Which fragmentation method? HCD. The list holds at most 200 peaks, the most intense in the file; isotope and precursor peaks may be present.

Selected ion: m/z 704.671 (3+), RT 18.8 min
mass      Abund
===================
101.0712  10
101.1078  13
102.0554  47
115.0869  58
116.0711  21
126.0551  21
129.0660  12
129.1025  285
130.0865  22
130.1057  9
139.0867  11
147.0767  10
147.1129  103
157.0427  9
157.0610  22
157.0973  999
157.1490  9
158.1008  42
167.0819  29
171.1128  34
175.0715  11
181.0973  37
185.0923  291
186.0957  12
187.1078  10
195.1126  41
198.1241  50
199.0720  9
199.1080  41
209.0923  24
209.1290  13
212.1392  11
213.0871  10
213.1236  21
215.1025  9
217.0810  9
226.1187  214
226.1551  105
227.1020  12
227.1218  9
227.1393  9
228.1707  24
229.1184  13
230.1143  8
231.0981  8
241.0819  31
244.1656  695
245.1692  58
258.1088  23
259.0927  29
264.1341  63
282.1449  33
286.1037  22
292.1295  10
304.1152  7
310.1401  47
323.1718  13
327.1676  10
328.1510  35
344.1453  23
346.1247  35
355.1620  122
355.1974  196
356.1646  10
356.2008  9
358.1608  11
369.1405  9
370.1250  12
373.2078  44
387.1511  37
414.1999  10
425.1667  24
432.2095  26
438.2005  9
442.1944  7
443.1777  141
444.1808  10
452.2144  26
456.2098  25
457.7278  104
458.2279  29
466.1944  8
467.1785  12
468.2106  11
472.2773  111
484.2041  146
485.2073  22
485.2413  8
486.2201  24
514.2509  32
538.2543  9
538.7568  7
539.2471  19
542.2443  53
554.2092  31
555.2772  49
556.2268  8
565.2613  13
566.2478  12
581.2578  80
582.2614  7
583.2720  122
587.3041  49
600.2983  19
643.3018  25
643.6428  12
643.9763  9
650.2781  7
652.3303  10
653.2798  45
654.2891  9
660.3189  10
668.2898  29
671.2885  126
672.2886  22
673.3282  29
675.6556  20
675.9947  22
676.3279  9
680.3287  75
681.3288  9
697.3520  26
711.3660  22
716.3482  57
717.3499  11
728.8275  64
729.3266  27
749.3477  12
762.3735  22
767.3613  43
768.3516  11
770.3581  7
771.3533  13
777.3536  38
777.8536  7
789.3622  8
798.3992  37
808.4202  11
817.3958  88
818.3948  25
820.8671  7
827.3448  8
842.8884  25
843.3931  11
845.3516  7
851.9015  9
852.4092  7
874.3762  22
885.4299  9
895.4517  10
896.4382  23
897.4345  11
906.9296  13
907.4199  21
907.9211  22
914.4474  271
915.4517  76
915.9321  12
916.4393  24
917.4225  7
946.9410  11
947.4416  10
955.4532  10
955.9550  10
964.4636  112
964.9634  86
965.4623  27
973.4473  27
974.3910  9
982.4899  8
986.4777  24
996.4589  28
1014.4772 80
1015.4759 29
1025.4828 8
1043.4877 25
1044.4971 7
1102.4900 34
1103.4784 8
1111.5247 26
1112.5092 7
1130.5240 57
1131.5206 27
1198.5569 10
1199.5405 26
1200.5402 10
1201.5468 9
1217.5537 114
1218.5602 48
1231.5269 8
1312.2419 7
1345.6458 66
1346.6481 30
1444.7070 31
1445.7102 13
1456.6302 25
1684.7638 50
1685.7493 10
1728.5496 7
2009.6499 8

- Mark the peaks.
  147.11 → y1+
244.17 → y2+
373.21 → y3+
187.11 → y3++
472.28 → y4+
587.30 → y5+
716.35 → y6+
817.40 → y7+
914.45 → y8+
457.73 → y8++
1043.49 → y9+
1130.52 → y10+
1217.55 → y11+
1345.65 → y12+
673.33 → y12++
1444.71 → y13+
851.90 → y15++
915.93 → y16++
964.46 → y17++
185.09 → b2+
282.14 → b3+
539.25 → b5+
668.29 → b6+
767.36 → b7+
895.45 → b8+
982.49 → b9+
1198.56 → b11+
820.87 → b15++
129.10 → y1-H2O+
130.09 → y1-NH3+
226.16 → y2-H2O+
227.14 → y2-NH3+
355.20 → y3-H2O+
896.44 → y8-H2O+
1025.48 → y9-H2O+
1112.51 → y10-H2O+
1199.54 → y11-H2O+
906.93 → y16-H2O++
907.42 → y16-NH3++
955.45 → y17-H2O++
167.08 → b2-H2O+
264.13 → b3-H2O+
650.28 → b6-H2O+
749.35 → b7-H2O+
157.10 → a2+
147.08 → SS-CO internal
157.06 → SS-H2O internal
171.11 → PT-CO internal
175.07 → SS internal
181.10 → PT-H2O internal
195.11 → PP internal
198.12 → PQ-CO internal
199.07 → SE-H2O internal
199.11 → PT internal
209.09 → EP-H2O internal
213.09 → TE-H2O internal
215.10 → DV internal
217.08 → SE internal
226.12 → PQ internal
227.10 → EP internal
228.17 → VK internal
229.12 → EV internal
230.11 → QE-CO internal
231.10 → TE internal
241.08 → EE-H2O internal
258.11 → QE internal
259.09 → EE internal
286.10 → SSE-H2O internal
304.12 → SSE internal
310.14 → EPT-H2O internal
323.17 → PPQ internal
328.15 → EPT internal
344.15 → EDV internal
346.12 → TED internal
355.16 → PQE internal
358.16 → EEV internal
369.14 → QEE-H2O internal
387.15 → QEE internal
432.21 → KSSE internal
443.18 → PTED internal
452.21 → PPQE internal
484.20 → PQEE internal
486.22 → QEEV internal
542.24 → PTEDV internal
581.26 → PPQEE internal
583.27 → PQEEV internal
671.29 → PTEDVE internal
680.33 → PPQEEV internal
711.37 → PQEEVK internal
101.07 → immonium Q
101.11 → immonium K
102.06 → immonium E
130.11 → y1-H2O+ isotope
158.10 → a2+ isotope
186.10 → b2+ isotope
227.12 → PQ internal isotope
245.17 → y2+ isotope
356.16 → PQE internal isotope
356.20 → y3-H2O+ isotope
444.18 → PTED internal isotope
458.23 → y8++ isotope
485.21 → PQEE internal isotope
582.26 → PPQEE internal isotope
672.29 → PTEDVE internal isotope
681.33 → PPQEEV internal isotope
717.35 → y6+ isotope
818.39 → y7+ isotope
852.41 → y15++ isotope
897.43 → y8-H2O+ isotope
907.92 → y16-NH3++ isotope
915.45 → y8+ isotope
916.44 → y16++ isotope
955.96 → y17-H2O++ isotope
964.96 → y17++ isotope
965.46 → y17++ 2nd isotope
1044.50 → y9+ isotope
1131.52 → y10+ isotope
1200.54 → y11-H2O+ isotope
1201.55 → y11-H2O+ 2nd isotope
1218.56 → y11+ isotope
1346.65 → y12+ isotope
1445.71 → y13+ isotope

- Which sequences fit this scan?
    SPPQEEVKSSEPTEDVEPK [near certain]

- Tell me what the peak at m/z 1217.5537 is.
  The peak at m/z 1217.5537 is assigned to y11+, which represents the last 11 residues (SSEPTEDVEPK), charge 1+.

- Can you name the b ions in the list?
  b2, b3, b5, b6, b7, b8, b9, b11 and b15.